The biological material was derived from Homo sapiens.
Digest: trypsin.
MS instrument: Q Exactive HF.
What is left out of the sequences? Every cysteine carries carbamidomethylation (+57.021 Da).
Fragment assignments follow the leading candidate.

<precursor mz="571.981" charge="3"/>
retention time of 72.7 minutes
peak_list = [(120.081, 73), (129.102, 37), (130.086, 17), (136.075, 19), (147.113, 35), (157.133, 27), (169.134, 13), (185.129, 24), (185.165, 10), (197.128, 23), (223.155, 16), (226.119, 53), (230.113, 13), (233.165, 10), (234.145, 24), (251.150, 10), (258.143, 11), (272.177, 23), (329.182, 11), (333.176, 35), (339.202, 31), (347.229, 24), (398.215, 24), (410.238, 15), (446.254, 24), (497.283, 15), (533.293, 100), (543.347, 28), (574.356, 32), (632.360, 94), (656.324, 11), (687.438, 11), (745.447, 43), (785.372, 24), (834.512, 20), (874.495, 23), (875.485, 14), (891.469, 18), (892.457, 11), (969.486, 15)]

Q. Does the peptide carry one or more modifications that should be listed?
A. The answer is no.

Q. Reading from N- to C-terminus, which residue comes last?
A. Lysine, symbol K.

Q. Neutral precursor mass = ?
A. Result 1712.921 Da; calc: (m/z − 1.00728) × 3.

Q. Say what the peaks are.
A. 129.102 is y1-H2O, 130.086 is y1-NH3, 147.113 is y1, 157.133 is a2, 185.129 is b2, 226.119 is PQ internal, 258.143 is y2-H2O, 329.182 is QLS internal, 333.176 is y3, 339.202 is PQL internal, 410.238 is b4, 533.293 is y5, 632.360 is y6, 656.324 is PQLSTE internal, 745.447 is y7, 874.495 is y8, 969.486 is b9

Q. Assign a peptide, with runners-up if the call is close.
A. IAPQLSTEELVSLGEK [confident]